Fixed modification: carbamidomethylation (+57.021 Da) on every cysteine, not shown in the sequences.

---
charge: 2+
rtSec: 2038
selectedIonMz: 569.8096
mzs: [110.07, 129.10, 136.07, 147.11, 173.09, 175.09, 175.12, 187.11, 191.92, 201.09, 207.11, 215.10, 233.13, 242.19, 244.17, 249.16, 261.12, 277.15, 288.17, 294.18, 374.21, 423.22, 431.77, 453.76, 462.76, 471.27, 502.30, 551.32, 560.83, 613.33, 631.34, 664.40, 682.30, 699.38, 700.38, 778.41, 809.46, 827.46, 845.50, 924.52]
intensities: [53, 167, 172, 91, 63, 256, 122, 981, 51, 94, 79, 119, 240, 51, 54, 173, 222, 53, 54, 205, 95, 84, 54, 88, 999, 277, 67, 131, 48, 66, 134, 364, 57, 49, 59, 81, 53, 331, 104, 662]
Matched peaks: 129.10: y1-H2O+, 136.07: imm Y, 147.11: y1+, 187.11: a2+, 215.10: b2+, 233.13: int PY-CO, 242.19: int IK, 261.12: int PY, 277.15: y2-NH3+, 294.18: y2+, 374.21: int PYI, 423.22: y3+, 453.76: y7-H2O++, 462.76: y7++, 502.30: int PYIK, 551.32: y4+, 631.34: int PYIKE, 664.40: y5+, 778.41: int PYIKEF, 809.46: y6-H2O+, 827.46: y6+, 924.52: y7+
Peptide call: DVPYIKEFK
Confidence: high
Molecular formula: C55H83N11O15; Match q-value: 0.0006; From protein: Peptidase family M14-like protein (Fjoh_2612, A5FGM7); Protein positions: 381-389; Species: Flavobacterium johnsoniae; Precursor neutral mass: 1137.605 Da; Order taken from the database: D1-V2

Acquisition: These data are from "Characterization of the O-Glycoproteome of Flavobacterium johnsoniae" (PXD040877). The sample was obtained from Flavobacterium johnsoniae UW101. Conditions of this sample: strain: UW101; extract: SDS-PAGE gel bands, trypsin digest. Protein digestion was performed with trypsin. Acquisition was done on Orbitrap Fusion Lumos.